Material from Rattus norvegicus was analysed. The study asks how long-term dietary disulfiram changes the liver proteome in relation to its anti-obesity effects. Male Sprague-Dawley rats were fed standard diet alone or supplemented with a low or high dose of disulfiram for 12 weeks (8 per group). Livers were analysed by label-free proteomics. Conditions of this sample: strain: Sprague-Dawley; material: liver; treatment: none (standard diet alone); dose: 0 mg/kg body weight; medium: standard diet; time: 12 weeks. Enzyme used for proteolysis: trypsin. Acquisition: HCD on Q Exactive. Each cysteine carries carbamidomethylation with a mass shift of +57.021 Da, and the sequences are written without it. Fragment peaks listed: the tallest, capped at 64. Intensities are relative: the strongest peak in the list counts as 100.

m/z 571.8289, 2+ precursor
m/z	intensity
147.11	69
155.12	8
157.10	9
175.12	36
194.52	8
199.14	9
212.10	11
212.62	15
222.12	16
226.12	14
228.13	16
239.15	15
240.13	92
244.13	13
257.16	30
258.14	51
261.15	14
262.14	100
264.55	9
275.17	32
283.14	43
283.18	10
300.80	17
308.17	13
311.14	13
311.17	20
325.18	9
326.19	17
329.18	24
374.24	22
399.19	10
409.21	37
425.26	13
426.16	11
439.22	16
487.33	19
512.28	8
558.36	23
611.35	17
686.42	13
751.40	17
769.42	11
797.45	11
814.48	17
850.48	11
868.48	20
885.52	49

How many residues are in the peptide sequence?
Residue count: 10.

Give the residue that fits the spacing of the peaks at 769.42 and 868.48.
Gap 99.06: valine (V), residue mass 99.07.

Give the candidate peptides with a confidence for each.
EKAQQALVQK (very strong)

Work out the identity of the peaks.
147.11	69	y1+
155.12	8	?
157.10	9	?
175.12	36	?
194.52	8	?
199.14	9	?
212.10	11	?
212.62	15	?
222.12	16	?
226.12	14	?
228.13	16	internal VQ
239.15	15	?
240.13	92	b2-H2O+
244.13	13	?
257.16	30	y2-H2O+
258.14	51	b2+
261.15	14	?
262.14	100	?
264.55	9	?
275.17	32	y2+
283.14	43	?
283.18	10	?
300.80	17	?
308.17	13	?
311.14	13	?
311.17	20	b3-H2O+
325.18	9	?
326.19	17	?
329.18	24	b3+
374.24	22	y3+
399.19	10	?
409.21	37	?
425.26	13	?
426.16	11	?
439.22	16	?
487.33	19	y4+
512.28	8	?
558.36	23	y5+
611.35	17	?
686.42	13	y6+
751.40	17	?
769.42	11	b7+
797.45	11	y7-NH3+
814.48	17	y7+
850.48	11	b8-H2O+
868.48	20	b8+
885.52	49	y8+